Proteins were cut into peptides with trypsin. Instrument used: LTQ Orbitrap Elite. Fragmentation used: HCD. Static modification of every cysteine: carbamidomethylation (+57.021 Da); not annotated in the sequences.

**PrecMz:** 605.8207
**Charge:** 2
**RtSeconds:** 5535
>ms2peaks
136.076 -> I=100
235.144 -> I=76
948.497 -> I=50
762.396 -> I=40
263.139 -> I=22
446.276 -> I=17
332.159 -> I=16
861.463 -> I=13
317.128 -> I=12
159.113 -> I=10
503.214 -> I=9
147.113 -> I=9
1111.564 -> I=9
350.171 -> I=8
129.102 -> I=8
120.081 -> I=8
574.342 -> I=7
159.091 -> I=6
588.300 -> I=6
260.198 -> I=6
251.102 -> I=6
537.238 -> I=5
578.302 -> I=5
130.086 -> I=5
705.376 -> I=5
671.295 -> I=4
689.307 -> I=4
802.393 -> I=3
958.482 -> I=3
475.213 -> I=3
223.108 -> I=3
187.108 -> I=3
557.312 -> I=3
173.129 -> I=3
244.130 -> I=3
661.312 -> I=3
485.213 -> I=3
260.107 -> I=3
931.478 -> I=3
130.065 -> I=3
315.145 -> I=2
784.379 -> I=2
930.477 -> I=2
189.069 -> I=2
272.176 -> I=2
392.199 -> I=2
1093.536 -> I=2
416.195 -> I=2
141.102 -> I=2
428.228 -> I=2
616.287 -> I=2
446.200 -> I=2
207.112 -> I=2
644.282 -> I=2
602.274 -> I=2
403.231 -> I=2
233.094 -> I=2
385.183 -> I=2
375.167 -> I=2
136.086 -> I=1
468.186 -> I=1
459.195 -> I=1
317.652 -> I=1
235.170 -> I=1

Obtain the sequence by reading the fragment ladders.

Precursor neutral mass is 1209.627 Da (m/z 605.8207, charge state 2+).

y series, read from the C-terminus, beginning at water plus a proton (19.018):
y1 147.113: +128.095 = K
y2 260.198: +113.085 = L/I
y3 446.276: +186.078 = W
y5 705.376: +259.100 = possibly C(+57.02) + V, or M + Q
y6 762.396: +57.020 = G
y7 861.463: +99.067 = V
y8 948.497: +87.034 = S
y9 1111.564: +163.067 = Y
Remaining mass between the last y ion and MH+: 99.07 = V

The b series is read from the N-terminus and starts from a proton (1.007):
b2 263.139: +262.132 = possibly V + Y
b3 350.171: +87.032 = S

So far the sequence reads VYSVG<259.100>WLK, with masses in place of the unread parts. Each L may be isoleucine.

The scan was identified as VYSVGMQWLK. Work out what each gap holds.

MQ weighs 259.099, for the gap of 259.100.
Calculated mass 1209.622 Da; observed 1209.627 Da.

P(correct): 0.99
Annotation: y1-H2O at 129.102, y1-NH3 at 130.086, immonium Y at 136.076, y1 at 147.113, immonium W at 159.091, int SV-CO at 159.113, int SV at 187.108, int GM at 189.069, int YS-CO at 223.108, int YS-H2O at 233.094, a2 at 235.144, int SVG at 244.130, int YS at 251.102, int MQ at 260.107, y2 at 260.198, b2 at 263.139, int QW at 315.145, int GMQ at 317.128, b3-H2O at 332.159, b3 at 350.171, int SVGM at 375.167, int VGMQ at 416.195, int QWL at 428.228, y3 at 446.276, y4-NH3 at 557.312, y5 at 705.376, y6 at 762.396, y7 at 861.463, y8-NH3 at 931.478, y8 at 948.497, y9 at 1111.564